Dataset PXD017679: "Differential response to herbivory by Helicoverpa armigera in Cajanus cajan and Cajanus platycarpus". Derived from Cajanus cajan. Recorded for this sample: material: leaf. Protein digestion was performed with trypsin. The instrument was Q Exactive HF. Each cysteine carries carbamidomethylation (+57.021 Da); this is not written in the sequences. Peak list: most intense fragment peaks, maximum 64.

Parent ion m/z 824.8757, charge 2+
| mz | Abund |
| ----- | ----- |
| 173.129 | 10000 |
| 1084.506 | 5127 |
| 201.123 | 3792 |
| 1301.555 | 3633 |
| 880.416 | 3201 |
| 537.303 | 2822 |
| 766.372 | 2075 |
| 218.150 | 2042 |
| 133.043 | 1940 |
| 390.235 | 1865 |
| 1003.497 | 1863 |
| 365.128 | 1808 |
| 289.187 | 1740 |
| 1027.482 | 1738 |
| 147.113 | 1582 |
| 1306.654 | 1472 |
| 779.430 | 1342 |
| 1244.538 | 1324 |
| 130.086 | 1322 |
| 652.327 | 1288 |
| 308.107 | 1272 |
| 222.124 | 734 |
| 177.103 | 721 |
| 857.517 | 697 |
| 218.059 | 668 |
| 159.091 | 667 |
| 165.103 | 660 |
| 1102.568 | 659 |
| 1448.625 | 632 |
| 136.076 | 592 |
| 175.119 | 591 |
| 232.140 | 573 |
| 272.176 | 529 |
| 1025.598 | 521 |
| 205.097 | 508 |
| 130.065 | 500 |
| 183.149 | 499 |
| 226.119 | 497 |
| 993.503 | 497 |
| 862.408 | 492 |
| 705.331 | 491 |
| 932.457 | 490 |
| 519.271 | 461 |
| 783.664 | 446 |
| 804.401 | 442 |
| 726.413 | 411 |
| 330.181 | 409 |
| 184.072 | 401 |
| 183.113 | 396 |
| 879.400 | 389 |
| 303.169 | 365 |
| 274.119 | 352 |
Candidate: SIFGCGFNNDFTAAK, 99%
PTMs: only the fixed ones | Elemental formula: C73H105N19O23S | From protein: Aspartic proteinase nepenthesin-2 (KK1_018307, A0A151T9L5) | Residues: 201-215 | Species: Cajanus cajan | Observed mass: 1647.737 Da | Residues whose order the peaks leave open: S1-I2
Interpreted peaks: a2 (173.129) | y10 (1084.506) | b2 (201.123) | y12 (1301.555) | y8 (880.416) | y5 (537.303) | y7 (766.372) | y2 (218.150) | immonium C(cam) (133.043) | y4 (390.235) | internal FGC (365.128) | y3 (289.187) | y9 (1027.482) | y1 (147.113) | y11 (1244.538) | y1-NH3 (130.086) | y6 (652.327) | internal FG-CO (177.103) | internal GC (218.059) | y13 (1448.625) | internal FG (205.097) | y8-H2O (862.408) | b3-H2O (330.181) | b2-H2O (183.113)